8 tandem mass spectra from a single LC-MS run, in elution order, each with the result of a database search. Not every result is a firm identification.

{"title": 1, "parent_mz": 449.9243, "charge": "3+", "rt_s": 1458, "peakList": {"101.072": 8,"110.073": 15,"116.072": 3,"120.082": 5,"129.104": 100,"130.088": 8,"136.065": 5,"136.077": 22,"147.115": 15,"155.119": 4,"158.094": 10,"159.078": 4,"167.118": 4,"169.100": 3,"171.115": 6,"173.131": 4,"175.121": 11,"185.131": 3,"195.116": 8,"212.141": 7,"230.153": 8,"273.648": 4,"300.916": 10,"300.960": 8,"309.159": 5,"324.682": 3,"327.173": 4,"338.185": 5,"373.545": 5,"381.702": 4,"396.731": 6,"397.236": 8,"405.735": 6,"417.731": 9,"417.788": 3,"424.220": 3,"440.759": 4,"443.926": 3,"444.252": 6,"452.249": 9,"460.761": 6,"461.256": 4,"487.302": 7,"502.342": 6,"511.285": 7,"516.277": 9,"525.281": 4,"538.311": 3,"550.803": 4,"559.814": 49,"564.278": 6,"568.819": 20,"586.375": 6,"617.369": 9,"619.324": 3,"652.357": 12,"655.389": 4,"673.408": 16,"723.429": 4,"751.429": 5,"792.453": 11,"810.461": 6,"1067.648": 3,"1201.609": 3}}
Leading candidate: not identified

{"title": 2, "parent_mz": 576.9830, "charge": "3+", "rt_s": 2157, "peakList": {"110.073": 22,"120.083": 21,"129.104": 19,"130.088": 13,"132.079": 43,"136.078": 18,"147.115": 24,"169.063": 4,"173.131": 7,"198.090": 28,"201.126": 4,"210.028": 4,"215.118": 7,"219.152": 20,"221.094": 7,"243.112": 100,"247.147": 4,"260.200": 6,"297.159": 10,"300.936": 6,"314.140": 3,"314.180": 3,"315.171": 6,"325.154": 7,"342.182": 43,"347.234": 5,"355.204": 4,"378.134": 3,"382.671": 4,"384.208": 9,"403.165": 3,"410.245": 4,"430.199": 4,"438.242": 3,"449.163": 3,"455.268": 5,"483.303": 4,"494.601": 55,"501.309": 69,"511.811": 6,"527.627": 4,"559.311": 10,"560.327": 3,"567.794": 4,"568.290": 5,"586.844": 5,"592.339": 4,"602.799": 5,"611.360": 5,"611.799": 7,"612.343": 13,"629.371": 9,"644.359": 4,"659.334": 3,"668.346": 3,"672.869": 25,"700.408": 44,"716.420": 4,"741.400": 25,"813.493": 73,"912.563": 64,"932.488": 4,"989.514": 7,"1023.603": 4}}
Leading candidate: FVHGDVIRPDSGTSLK via the M+1 peak, firm
Assigned peaks: {"110.073": "imm H", "120.083": "imm F", "129.104": "y(1)-H2O", "130.088": "y(1)-NH3", "147.115": "y(1)", "219.152": "a(2)", "247.147": "b(2)", "260.200": "y(2)", "347.234": "y(3)", "384.208": "b(3)", "494.601": "y(14)+++", "527.627": "y(15)+++", "586.844": "y(11)++", "592.339": "y(6)", "644.359": "y(12)++", "672.869": "y(13)++", "741.400": "y(14)++"}

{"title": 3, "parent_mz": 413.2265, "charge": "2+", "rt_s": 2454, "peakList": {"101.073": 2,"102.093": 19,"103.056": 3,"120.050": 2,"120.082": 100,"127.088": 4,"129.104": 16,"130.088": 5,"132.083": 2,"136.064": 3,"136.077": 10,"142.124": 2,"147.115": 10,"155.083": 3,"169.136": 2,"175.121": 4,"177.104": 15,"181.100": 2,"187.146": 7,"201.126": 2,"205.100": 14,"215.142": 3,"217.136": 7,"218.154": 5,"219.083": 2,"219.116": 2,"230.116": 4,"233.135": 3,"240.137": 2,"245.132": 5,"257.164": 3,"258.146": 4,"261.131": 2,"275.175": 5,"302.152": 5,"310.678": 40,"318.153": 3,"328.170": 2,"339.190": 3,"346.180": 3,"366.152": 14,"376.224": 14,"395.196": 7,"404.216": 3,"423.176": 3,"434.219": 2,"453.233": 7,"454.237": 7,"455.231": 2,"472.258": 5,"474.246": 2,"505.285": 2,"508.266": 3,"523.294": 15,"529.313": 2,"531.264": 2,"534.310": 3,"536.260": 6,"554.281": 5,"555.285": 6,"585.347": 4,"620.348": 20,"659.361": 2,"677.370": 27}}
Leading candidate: FGPFTQK via the M+1 peak, firm
Assigned peaks: {"101.073": "imm Q", "120.082": "imm F", "127.088": "internal GP-CO", "129.104": "y(1)-H2O", "130.088": "y(1)-NH3", "147.115": "y(1)", "155.083": "internal GP", "177.104": "a(2)", "205.100": "b(2)", "217.136": "internal PF-CO", "230.116": "internal TQ", "245.132": "internal PF", "257.164": "y(2)-H2O", "258.146": "y(2)-NH3", "275.175": "y(2)", "302.152": "b(3)", "310.678": "y(5)++", "328.170": "internal PFT-H2O", "339.190": "y(6)++", "346.180": "internal PFT", "376.224": "y(3)", "505.285": "y(4)-H2O", "523.294": "y(4)", "620.348": "y(5)", "659.361": "y(6)-H2O", "677.370": "y(6)"}

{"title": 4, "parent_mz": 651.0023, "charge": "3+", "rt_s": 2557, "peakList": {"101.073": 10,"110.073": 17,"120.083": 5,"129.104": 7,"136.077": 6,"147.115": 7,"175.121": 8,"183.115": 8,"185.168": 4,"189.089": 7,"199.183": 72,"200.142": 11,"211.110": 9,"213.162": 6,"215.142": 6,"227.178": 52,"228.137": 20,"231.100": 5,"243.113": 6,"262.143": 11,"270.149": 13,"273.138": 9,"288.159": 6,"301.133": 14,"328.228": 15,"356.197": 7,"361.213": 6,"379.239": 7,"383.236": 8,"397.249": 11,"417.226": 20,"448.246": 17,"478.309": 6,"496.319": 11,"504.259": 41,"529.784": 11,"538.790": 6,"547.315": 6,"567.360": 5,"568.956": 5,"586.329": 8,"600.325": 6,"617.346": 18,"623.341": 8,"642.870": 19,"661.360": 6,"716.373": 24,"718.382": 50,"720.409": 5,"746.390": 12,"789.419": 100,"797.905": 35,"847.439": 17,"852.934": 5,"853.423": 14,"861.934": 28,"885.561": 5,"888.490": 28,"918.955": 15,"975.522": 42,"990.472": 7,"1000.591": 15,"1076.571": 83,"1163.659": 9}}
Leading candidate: LNQYADREITELSGGQR via the M+1 peak, firm
Assigned peaks: {"101.073": "imm Q", "136.077": "imm Y", "175.121": "y(1)", "200.142": "a(2)", "211.110": "b(2)-NH3", "228.137": "b(2)", "243.113": "internal GGQ", "356.197": "b(3)", "417.226": "y(4)", "504.259": "y(5)", "617.346": "y(6)", "623.341": "y(11)++", "716.373": "y(13)++", "746.390": "y(7)", "797.905": "y(14)++", "847.439": "y(8)", "852.934": "y(15)-H2O++", "853.423": "y(15)-NH3++", "861.934": "y(15)++", "918.955": "y(16)++", "990.472": "b(8)"}

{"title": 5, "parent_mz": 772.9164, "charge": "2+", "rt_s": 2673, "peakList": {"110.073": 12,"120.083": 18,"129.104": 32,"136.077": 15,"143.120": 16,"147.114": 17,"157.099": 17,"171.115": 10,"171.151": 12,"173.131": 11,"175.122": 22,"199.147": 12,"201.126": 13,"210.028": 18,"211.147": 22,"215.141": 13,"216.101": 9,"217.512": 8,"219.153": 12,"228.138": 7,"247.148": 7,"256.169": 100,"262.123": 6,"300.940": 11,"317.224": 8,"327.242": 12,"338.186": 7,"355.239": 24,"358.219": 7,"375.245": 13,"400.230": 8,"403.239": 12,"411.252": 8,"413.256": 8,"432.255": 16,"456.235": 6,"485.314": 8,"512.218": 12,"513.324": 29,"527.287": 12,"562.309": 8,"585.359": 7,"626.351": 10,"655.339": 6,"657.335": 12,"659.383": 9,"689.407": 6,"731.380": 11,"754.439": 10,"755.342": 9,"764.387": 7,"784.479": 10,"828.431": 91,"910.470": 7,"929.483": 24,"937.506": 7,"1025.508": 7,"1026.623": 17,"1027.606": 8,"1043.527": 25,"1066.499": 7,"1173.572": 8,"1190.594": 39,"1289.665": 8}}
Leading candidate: GVVVFNTPGGNAN(+0.98)AVK, good / GVVVFNTPGGN(+0.98)ANAVK, speculative
Assigned peaks, taking the likeliest candidate: {"120.083": "imm F", "129.104": "a(2)", "143.120": "internal AV-CO", "147.114": "y(1)", "157.099": "b(2)", "171.115": "internal AV", "171.151": "internal VV-CO", "199.147": "internal VV", "216.101": "internal NT", "219.153": "internal VF-CO", "247.148": "internal VF", "256.169": "b(3)", "262.123": "internal FN", "317.224": "y(3)", "327.242": "a(4)", "355.239": "b(4)", "432.255": "y(4)", "456.235": "y(10)-H2O++", "512.218": "internal PGGNAN(+0.98)", "657.335": "y(7)-NH3", "731.380": "y(8)", "828.431": "y(9)", "929.483": "y(10)", "1043.527": "y(11)", "1173.572": "y(12)-NH3", "1190.594": "y(12)", "1289.665": "y(13)"}

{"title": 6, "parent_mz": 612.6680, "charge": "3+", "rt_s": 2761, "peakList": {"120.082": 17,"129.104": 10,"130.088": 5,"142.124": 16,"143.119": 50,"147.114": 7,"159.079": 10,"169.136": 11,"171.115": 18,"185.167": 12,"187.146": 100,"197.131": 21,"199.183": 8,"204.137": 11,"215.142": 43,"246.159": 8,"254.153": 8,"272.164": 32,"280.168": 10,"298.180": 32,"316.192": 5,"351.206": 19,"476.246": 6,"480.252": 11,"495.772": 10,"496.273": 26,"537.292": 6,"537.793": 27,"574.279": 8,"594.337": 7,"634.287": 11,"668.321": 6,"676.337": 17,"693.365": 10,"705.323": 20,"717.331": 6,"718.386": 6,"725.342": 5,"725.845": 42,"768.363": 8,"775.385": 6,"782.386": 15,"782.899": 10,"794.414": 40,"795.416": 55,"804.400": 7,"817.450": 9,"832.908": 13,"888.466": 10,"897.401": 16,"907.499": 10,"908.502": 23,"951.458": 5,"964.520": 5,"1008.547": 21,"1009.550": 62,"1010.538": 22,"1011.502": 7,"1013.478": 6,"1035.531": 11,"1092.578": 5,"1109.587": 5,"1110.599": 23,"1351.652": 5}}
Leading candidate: TGLIVSGDQFVQDEAKK via the M+1 peak, good
Assigned peaks: {"120.082": "imm F", "129.104": "y(1)-H2O", "130.088": "y(1)-NH3", "147.114": "y(1)", "159.079": "b(2)", "254.153": "b(3)-H2O", "272.164": "b(3)", "537.793": "y(9)-H2O++", "676.337": "y(12)++", "718.386": "y(6)", "817.450": "y(7)", "964.520": "y(8)", "1092.578": "y(9)", "1351.652": "y(12)"}

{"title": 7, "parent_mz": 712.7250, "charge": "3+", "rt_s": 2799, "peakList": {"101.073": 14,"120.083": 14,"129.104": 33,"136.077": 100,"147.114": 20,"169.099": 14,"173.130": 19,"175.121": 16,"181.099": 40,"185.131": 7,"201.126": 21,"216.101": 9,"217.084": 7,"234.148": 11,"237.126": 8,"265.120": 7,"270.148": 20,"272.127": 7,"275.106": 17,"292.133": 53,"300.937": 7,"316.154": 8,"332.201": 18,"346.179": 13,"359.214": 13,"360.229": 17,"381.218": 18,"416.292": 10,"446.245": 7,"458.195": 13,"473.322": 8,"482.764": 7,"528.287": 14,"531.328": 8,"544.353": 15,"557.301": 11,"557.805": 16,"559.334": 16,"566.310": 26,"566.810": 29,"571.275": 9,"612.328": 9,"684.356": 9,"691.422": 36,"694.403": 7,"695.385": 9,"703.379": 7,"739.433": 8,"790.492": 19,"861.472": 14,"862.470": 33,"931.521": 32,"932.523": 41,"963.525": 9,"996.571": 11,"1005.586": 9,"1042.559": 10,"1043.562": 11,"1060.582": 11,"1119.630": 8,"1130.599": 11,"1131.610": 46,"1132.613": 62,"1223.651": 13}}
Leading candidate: KMVSISNQQNSQVFAINVK via the M+1 peak, firm
Assigned peaks: {"101.073": "imm Q", "120.083": "imm F", "129.104": "y(1)-H2O", "147.114": "y(1)", "359.214": "b(3)", "360.229": "y(3)", "446.245": "b(4)", "544.353": "y(5)", "559.334": "b(5)", "691.422": "y(6)", "790.492": "y(7)", "1005.586": "y(9)", "1119.630": "y(10)"}

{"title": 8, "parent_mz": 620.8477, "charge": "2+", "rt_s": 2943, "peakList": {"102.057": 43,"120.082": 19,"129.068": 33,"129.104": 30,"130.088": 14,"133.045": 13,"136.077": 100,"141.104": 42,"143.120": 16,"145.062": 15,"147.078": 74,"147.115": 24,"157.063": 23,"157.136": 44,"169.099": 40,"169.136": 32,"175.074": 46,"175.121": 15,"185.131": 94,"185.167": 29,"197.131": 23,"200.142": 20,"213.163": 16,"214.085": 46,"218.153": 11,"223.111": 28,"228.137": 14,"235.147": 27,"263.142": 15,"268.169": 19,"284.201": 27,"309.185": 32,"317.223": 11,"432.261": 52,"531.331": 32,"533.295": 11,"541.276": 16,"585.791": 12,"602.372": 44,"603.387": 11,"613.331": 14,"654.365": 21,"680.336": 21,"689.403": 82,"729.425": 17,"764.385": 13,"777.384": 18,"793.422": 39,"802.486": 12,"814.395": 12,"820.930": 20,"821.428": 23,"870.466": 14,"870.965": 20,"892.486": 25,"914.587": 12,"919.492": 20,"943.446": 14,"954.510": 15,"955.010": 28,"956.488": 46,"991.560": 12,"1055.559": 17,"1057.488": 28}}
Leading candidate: LAVYLM(+15.99)TDGLK via the M+1 peak, firm
Assigned peaks: {"129.104": "y(1)-H2O", "130.088": "y(1)-NH3", "136.077": "imm Y", "147.115": "y(1)", "157.136": "a(2)", "185.131": "b(2)", "284.201": "b(3)", "317.223": "y(3)", "533.295": "y(5)", "680.336": "y(6)", "729.425": "y(7)-CH4SO", "793.422": "y(7)", "892.486": "y(8)-CH4SO", "956.488": "y(8)", "991.560": "y(9)-CH4SO", "1055.559": "y(9)"}

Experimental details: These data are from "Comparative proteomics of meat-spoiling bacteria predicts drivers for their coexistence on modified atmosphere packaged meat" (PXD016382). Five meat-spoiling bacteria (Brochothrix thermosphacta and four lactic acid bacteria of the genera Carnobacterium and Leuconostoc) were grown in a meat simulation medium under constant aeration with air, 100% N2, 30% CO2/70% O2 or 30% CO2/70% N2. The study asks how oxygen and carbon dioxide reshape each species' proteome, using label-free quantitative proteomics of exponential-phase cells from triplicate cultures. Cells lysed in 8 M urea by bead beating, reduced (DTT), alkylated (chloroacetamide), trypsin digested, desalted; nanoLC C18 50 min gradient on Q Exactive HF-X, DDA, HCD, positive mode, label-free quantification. Recorded for this sample: material: bacterial cells; medium: meat simulation medium; time: exponential growth phase. Proteins were subjected to digestion with trypsin. Instrument = Q Exactive HF-X; fragmentation = HCD.